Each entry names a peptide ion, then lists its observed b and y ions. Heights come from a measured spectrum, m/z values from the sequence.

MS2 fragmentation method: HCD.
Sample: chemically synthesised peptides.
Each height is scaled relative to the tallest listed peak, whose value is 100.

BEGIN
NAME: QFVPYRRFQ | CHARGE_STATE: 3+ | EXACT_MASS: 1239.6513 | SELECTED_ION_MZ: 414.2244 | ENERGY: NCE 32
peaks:
147.076 → 9 y1
294.145 → 2 y2
385.209 → 7 y5(2+)
433.735 → 100 y6(2+)
450.246 → 5 y3
483.269 → 34 y7(2+)
547.798 → 2 b8(2+)
556.804 → 12 y8(2+)
END

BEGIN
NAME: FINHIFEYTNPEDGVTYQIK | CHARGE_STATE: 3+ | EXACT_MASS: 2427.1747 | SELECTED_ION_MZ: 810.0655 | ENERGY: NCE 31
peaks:
147.113 → 56 y1
260.197 → 25 y2
261.160 → 15 b2
375.203 → 8 b3
388.255 → 16 y3
512.262 → 41 b4
551.319 → 33 y4
575.293 → 66 y10(2+)
583.287 → 13 b9(2+)
625.346 → 80 b5
652.366 → 62 y5
751.435 → 11 y6
772.414 → 27 b6
808.456 → 37 y7
901.457 → 62 b7
923.483 → 72 y8
1052.526 → 38 y9
1064.520 → 32 b8
1149.579 → 100 y10
1165.568 → 11 b9
1263.622 → 18 y11
1279.611 → 28 b10
END

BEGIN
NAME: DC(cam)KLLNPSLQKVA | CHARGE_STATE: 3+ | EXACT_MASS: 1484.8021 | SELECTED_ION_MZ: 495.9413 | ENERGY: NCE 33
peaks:
159.113 → 4 y3(2+)
189.123 → 14 y2
276.065 → 28 b2
279.684 → 3 y5(2+)
315.668 → 1 b5(2+)
317.218 → 37 y3
371.727 → 100 y7(2+)
372.689 → 10 b6(2+)
404.160 → 16 b3
421.215 → 6 b7(2+)
428.748 → 1 y8(2+)
445.277 → 19 y4
464.731 → 3 b8(2+)
517.244 → 46 b4
558.361 → 30 y5
605.880 → 2 y11(2+)
630.328 → 42 b5
645.393 → 25 y6
742.446 → 34 y7
744.371 → 32 b6
928.456 → 2 b8
END

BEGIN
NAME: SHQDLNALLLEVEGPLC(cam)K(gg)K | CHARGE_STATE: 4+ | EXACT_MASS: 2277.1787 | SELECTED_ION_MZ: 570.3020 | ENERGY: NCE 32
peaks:
147.113 → 10 y1
225.098 → 7 b2
348.159 → 7 b6(2+)
353.157 → 7 b3
380.213 → 22 y5(2+)
383.678 → 35 b7(2+)
389.251 → 19 y2
408.723 → 22 y6(2+)
440.220 → 17 b8(2+)
467.259 → 6 y11(3+)
468.184 → 15 b4
473.245 → 4 y7(2+)
496.762 → 8 b9(2+)
522.779 → 12 y8(2+)
549.281 → 30 y3
581.268 → 17 b5
587.300 → 11 y9(2+)
643.842 → 16 y10(2+)
662.365 → 15 y4
695.311 → 38 b6
700.384 → 15 y11(2+)
759.418 → 37 y5
766.348 → 100 b7
816.440 → 72 y6
879.432 → 56 b8
945.482 → 40 y7
992.516 → 19 b9
1044.551 → 20 y8
1173.593 → 9 y9
END

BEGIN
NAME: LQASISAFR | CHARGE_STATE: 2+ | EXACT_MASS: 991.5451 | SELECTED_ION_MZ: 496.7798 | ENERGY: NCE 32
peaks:
175.119 → 6 y1
242.150 → 35 b2
313.187 → 6 b3
322.187 → 2 y2
393.224 → 4 y3
480.257 → 22 y4
593.341 → 10 y5
680.373 → 30 y6
751.410 → 100 y7
879.468 → 4 y8
END

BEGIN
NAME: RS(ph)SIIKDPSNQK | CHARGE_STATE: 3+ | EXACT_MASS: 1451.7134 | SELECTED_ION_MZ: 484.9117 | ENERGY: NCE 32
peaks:
147.113 → 8 y1
275.171 → 4 y2
287.153 → 19 y5(2+)
324.107 → 5 b2
344.667 → 2 y6(2+)
389.214 → 7 y3
408.714 → 8 y7(2+)
411.139 → 2 b3
440.718 → 24 b7(2+)
465.256 → 2 y8(2+)
476.246 → 16 y4
524.223 → 34 b4
532.760 → 4 b9(2+)
573.299 → 100 y5
589.782 → 3 b10(2+)
637.307 → 31 b5
653.811 → 1 b11(2+)
688.326 → 31 y6
765.402 → 3 b6
816.421 → 17 y7
880.429 → 4 b7
929.505 → 2 y8
END

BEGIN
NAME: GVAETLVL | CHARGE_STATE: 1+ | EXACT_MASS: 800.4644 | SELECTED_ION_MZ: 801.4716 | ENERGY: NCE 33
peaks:
157.097 → 29 b2
228.134 → 62 b3
231.170 → 36 y2
357.177 → 43 b4
458.225 → 51 b5
571.309 → 100 b6
670.377 → 17 b7
END

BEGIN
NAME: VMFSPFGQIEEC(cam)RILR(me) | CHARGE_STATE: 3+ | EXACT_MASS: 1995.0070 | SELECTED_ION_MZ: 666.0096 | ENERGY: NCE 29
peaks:
189.135 → 3 y1
231.116 → 22 b2
378.185 → 4 b3
465.217 → 2 b4
615.835 → 1 y9(2+)
644.346 → 10 y10(2+)
717.880 → 7 y11(2+)
731.435 → 1 y5
766.406 → 78 y12(2+)
809.922 → 45 y13(2+)
860.477 → 1 y6
883.456 → 100 y14(2+)
948.977 → 11 y15(2+)
END

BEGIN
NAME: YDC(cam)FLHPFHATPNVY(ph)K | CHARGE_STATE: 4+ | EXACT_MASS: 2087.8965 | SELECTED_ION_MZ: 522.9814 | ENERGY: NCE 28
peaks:
147.113 → 20 y1
279.098 → 15 b2
350.657 → 77 y5(2+)
390.142 → 25 y2
406.511 → 5 b9(3+)
430.190 → 9 b10(3+)
463.873 → 7 b11(3+)
464.215 → 6 y11(3+)
489.211 → 15 y3
496.224 → 4 b12(3+)
550.932 → 6 y13(3+)
603.254 → 25 y4
604.276 → 18 y14(3+)
609.263 → 34 b9(2+)
627.289 → 21 y10(2+)
642.618 → 31 y15(3+)
644.782 → 18 b10(2+)
695.306 → 7 b11(2+)
695.819 → 22 y11(2+)
700.307 → 100 y5
801.354 → 17 y6
825.895 → 14 y13(2+)
872.391 → 7 y7
1253.571 → 5 y10
END

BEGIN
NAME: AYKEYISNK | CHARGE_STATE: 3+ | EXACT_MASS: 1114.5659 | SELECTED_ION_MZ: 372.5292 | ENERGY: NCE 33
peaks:
147.113 → 51 y1
235.108 → 6 b2
261.156 → 26 y2
348.188 → 100 y3
363.203 → 5 b3
441.240 → 7 y7(2+)
461.272 → 22 y4
492.245 → 21 b4
624.335 → 16 y5
655.309 → 12 b5
753.378 → 23 y6
881.473 → 5 y7
END

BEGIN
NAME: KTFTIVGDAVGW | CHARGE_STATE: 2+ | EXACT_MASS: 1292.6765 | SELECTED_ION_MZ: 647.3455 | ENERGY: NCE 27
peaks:
205.097 → 39 y1
262.119 → 100 y2
361.187 → 7 y3
377.218 → 2 b3
431.737 → 3 b8(2+)
432.224 → 2 y4
467.256 → 4 b9(2+)
478.266 → 2 b4
591.350 → 12 b5
604.273 → 8 y6
690.419 → 20 b6
703.341 → 7 y7
747.440 → 3 b7
816.425 → 2 y8
862.467 → 10 b8
933.504 → 37 b9
1032.572 → 75 b10
1089.594 → 29 b11
END